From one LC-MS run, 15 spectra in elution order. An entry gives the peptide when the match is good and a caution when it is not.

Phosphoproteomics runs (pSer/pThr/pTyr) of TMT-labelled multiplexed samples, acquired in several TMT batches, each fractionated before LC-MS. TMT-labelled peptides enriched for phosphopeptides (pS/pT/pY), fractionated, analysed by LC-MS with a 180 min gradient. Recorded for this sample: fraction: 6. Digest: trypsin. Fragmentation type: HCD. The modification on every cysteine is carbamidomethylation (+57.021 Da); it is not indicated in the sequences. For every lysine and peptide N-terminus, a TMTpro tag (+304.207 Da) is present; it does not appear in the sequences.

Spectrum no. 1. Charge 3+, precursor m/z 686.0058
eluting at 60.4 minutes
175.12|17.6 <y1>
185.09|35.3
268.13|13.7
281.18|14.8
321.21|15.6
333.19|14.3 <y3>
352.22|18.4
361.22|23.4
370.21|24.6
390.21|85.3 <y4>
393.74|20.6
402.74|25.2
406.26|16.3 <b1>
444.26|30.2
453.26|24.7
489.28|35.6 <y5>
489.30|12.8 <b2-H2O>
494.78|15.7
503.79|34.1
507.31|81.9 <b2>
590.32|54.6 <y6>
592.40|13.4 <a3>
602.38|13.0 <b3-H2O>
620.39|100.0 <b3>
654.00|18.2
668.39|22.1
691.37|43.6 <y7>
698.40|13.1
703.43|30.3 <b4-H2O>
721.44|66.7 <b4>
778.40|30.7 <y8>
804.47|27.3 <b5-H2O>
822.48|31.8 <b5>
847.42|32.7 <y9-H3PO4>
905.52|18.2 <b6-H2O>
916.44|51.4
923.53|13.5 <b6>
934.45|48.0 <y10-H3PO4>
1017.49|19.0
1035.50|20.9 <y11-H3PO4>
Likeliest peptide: TTITTTTSS[+79.9663]STTVGSAR, strong; alternatively TTITTTTS[+79.9663]SSTTVGSAR, very weak
Explained intensity: 66%
Backbone bonds with an ion: 13 of 16

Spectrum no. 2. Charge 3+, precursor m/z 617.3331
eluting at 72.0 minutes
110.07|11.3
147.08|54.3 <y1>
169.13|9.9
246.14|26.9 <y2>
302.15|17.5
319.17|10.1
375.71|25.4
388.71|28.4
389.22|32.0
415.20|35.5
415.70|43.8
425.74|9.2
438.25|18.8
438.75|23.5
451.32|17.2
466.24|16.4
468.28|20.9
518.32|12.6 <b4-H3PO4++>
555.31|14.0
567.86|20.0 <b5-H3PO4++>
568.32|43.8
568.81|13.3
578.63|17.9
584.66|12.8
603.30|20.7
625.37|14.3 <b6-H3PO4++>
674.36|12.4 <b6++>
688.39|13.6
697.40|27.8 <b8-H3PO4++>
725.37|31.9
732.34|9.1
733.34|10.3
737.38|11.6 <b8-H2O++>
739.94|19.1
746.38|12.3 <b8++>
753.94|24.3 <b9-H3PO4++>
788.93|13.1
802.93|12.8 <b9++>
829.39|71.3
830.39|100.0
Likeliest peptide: KQTS[+79.9663]VDSGIVQ, moderate; alternatively KQT[+79.9663]SVDSGIVQ, very weak

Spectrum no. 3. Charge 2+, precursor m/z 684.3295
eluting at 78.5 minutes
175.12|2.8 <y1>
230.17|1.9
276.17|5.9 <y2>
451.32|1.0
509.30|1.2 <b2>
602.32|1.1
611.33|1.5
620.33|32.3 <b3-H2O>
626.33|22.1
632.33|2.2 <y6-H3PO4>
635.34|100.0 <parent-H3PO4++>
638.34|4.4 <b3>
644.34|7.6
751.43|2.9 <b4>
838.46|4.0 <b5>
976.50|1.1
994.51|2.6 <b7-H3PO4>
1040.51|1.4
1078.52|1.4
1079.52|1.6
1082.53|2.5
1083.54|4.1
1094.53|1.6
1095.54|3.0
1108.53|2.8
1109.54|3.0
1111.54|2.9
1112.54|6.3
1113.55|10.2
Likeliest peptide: GFELSSS[+79.9663]TR, moderate; alternatively GFELSS[+79.9663]STR, very weak

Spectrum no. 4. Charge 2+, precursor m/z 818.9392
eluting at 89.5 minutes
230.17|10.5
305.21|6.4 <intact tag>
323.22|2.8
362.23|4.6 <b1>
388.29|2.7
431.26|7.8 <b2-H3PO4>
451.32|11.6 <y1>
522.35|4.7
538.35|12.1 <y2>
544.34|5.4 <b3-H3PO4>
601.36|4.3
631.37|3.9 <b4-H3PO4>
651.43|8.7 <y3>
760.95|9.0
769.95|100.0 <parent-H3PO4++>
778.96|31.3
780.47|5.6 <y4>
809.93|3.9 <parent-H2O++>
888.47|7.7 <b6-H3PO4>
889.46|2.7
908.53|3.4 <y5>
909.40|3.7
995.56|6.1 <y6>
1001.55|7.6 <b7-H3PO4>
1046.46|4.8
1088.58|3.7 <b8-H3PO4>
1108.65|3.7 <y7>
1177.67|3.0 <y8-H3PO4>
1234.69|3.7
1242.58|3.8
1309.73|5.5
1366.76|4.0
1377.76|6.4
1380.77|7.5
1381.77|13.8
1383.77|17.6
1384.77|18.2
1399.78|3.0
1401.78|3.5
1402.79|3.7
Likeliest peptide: GS[+79.9663]LSQELSK, very strong
Explained intensity: 55%
Backbone bonds with an ion: 8 of 8

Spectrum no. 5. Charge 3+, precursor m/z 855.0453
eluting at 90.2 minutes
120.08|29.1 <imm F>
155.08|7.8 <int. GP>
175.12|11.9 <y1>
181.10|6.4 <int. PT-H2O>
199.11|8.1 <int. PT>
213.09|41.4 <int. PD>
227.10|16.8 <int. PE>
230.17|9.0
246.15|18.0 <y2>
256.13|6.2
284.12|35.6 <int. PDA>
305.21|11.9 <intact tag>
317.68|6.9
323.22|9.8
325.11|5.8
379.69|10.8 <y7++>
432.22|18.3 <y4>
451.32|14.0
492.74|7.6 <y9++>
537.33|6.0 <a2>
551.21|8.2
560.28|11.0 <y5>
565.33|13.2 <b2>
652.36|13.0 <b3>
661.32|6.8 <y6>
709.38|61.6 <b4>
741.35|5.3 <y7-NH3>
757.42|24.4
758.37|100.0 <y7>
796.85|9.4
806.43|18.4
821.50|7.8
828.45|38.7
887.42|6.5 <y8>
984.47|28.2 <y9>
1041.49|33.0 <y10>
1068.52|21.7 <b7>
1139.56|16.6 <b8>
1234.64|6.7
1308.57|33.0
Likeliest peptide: PYSGFPDAS[+79.9663]SEGPEPTQGEAR, weak; alternatively PYSGFPDASS[+79.9663]EGPEPTQGEAR, weak

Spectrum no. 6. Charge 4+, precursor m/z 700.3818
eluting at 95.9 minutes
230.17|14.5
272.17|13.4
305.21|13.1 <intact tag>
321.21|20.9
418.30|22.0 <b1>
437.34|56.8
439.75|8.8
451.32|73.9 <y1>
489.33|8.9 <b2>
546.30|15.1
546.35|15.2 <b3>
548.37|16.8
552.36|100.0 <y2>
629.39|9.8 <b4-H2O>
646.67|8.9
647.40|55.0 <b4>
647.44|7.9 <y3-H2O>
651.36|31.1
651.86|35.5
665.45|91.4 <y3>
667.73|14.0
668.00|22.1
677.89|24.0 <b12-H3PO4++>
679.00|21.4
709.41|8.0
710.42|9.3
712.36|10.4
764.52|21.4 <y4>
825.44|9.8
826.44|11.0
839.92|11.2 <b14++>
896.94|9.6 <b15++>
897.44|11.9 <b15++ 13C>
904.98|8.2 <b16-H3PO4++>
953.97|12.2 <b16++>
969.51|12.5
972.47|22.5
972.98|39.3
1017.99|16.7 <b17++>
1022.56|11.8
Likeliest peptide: IAGTPGTGGRLS[+79.9663]PENNQVLTK, moderate; alternatively IAGTPGT[+79.9663]GGRLSPENNQVLTK, very weak

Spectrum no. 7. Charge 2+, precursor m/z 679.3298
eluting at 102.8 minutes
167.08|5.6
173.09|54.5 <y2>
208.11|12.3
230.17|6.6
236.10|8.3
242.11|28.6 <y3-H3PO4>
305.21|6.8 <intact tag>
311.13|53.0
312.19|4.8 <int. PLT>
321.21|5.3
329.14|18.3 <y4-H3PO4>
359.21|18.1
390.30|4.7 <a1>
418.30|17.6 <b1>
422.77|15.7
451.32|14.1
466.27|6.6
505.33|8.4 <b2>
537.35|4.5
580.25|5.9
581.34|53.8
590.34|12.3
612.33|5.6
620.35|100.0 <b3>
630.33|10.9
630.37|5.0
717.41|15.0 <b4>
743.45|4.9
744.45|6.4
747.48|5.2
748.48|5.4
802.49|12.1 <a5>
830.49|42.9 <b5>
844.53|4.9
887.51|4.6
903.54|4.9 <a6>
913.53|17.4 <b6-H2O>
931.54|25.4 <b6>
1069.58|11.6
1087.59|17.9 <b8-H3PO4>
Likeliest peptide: ISDPLTSS[+79.9663]PG, strong
Explained intensity: 57%
Backbone bonds with an ion: 7 of 9

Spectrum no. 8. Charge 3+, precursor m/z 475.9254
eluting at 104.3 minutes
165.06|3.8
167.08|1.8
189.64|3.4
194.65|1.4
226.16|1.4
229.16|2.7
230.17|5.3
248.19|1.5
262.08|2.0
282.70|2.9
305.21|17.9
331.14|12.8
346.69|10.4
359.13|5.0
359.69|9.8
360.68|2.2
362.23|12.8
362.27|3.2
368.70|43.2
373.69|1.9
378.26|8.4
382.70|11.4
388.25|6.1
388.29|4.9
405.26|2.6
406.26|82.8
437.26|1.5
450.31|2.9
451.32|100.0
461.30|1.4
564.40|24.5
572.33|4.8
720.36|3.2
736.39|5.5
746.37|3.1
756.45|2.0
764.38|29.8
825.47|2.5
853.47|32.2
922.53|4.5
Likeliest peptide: unidentified

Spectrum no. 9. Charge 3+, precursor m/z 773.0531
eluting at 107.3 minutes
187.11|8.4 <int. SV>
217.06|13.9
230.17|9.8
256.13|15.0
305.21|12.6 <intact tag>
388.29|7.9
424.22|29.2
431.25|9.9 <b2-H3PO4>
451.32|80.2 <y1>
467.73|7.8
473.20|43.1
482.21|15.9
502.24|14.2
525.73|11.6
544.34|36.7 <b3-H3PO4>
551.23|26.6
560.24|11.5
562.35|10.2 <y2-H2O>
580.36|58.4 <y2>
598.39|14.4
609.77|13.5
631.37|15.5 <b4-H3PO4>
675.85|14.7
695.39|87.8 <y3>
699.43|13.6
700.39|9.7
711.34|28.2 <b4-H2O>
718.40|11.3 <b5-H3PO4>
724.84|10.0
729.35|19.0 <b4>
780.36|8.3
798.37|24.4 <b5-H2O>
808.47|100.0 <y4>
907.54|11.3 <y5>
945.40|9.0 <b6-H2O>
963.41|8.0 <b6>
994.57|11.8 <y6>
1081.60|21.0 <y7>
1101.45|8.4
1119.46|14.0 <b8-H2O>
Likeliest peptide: GS[+79.9663]ISSM[+15.9949]SSVSSVLDEK, very strong
Explained intensity: 66%
Backbone bonds with an ion: 9 of 15

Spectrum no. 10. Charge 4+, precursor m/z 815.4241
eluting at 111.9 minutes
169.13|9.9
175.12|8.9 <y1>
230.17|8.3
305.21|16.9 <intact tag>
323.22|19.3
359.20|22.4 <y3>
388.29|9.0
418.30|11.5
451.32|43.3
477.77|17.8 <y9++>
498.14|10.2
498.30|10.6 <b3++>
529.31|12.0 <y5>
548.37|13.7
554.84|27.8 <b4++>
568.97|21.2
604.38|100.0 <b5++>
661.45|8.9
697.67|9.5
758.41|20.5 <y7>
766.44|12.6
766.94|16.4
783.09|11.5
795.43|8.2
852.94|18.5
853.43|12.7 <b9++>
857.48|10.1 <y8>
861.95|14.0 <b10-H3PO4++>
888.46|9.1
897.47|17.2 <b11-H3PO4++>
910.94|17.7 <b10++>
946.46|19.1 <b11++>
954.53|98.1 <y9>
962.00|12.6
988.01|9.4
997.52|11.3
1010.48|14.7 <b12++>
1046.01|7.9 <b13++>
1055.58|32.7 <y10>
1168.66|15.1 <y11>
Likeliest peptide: KEELVSS[+79.9663]EDDAQALTPVTQGLPSR, weak; alternatively KEELVS[+79.9663]SEDDAQALTPVTQGLPSR, weak

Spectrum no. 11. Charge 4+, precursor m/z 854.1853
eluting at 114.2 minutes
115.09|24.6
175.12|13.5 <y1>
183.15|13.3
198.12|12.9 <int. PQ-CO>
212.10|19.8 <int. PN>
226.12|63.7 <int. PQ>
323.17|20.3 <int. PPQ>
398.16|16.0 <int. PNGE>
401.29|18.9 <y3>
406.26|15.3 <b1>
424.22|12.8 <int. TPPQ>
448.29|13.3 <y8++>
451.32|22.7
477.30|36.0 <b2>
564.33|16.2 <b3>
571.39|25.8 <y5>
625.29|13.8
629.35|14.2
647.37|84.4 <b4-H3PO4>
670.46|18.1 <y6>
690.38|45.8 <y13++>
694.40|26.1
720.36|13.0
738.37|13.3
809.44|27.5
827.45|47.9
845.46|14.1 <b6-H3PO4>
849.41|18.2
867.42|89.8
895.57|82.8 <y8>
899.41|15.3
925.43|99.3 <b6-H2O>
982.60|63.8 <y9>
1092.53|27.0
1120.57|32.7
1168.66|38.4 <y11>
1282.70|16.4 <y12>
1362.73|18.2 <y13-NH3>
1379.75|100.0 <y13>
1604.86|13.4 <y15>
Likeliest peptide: TAST[+79.9663]PTPPQTGGSLEPQPNGESPQVAVIIR, strong
Explained intensity: 69%
Backbone bonds with an ion: 13 of 29

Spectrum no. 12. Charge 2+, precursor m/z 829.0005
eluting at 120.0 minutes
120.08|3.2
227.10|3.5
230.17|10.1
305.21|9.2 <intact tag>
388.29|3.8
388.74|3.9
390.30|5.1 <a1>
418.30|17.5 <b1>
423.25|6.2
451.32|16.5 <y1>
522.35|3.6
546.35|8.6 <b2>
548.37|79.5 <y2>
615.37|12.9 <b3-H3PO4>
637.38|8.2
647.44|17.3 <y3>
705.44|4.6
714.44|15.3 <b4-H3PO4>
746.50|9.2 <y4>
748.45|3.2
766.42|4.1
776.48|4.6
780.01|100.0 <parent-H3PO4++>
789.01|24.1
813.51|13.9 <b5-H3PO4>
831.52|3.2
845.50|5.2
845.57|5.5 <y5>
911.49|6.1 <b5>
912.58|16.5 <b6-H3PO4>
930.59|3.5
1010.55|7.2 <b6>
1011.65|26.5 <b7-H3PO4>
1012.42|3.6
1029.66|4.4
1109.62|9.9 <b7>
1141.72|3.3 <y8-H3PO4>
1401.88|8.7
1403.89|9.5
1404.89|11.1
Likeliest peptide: LQS[+79.9663]VVVVPK, very strong
Explained intensity: 74%
Backbone bonds with an ion: 7 of 8

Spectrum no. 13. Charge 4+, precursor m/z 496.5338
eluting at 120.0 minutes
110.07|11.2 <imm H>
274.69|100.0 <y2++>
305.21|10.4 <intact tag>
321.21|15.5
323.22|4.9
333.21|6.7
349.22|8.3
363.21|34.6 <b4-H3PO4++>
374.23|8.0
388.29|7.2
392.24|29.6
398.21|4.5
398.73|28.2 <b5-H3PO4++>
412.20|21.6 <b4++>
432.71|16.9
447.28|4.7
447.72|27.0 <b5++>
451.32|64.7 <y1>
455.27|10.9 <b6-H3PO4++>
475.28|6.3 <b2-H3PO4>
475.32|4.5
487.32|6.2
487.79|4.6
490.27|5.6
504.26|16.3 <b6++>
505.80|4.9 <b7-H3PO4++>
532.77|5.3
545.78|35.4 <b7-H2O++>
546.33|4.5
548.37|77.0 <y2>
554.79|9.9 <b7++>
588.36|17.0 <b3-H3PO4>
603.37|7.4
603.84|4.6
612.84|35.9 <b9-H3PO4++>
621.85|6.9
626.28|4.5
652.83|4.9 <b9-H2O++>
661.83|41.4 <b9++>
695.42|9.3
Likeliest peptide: T[+79.9663]SLHALTVDLPK, weak; alternatively TS[+79.9663]LHALTVDLPK, weak

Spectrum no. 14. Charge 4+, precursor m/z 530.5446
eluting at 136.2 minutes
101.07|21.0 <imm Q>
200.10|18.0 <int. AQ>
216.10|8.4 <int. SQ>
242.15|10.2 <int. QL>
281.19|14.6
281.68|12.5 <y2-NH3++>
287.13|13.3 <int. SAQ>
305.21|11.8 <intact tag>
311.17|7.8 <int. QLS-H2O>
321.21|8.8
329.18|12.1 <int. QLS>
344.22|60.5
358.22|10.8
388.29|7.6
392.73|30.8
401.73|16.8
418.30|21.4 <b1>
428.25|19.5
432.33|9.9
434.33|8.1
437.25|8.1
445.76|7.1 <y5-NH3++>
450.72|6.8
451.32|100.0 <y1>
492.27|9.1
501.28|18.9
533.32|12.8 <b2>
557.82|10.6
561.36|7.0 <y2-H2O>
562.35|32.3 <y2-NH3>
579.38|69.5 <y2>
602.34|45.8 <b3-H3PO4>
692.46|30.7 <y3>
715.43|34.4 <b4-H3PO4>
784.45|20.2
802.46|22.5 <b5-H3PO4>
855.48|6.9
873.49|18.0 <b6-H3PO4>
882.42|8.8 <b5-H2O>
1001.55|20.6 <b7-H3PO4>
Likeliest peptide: IDS[+79.9663]LSAQLSQLQK, very strong
Explained intensity: 67%
Backbone bonds with an ion: 5 of 12

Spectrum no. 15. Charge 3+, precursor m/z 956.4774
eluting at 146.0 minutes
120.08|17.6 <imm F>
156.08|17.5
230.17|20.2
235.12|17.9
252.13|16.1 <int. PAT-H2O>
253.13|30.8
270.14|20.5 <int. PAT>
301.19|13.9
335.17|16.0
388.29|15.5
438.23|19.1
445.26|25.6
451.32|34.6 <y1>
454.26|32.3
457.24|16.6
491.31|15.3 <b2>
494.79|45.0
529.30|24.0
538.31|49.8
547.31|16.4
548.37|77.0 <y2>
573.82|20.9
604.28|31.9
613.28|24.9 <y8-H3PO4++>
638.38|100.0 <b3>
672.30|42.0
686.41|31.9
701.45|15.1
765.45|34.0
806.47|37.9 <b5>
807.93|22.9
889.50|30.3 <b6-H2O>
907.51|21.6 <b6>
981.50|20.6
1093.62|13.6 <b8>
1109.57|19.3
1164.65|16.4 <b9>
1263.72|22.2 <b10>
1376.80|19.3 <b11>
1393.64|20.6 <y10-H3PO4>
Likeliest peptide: SVFPATVSAVLPAPS[+79.9663]PCSS[+79.9663]PK, weak; alternatively SVFPATVSAVLPAPSPCS[+79.9663]S[+79.9663]PK, very weak; alternatively SVFPATVSAVLPAPS[+79.9663]PCS[+79.9663]SPK, very weak